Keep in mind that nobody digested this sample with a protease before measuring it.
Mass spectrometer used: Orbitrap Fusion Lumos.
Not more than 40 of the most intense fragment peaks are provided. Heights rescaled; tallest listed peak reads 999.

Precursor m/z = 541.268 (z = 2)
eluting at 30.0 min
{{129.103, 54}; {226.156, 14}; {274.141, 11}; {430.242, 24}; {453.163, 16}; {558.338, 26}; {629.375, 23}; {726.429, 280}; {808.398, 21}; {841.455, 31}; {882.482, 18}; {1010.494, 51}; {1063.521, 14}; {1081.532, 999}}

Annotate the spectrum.
y3 (274.141), y4 (430.242), b4 (453.163), y5 (558.338), y6 (629.375), y7 (726.429), b7 (808.398), y8 (841.455), parent (1081.532)

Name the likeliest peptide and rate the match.
1. (pyro)-QEDPAKRPSA (confident)

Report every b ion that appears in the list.
b4 and b7.

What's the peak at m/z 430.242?
Ion y4 is the peak at m/z 430.242: the last 4 residues (RPSA), charge 1+.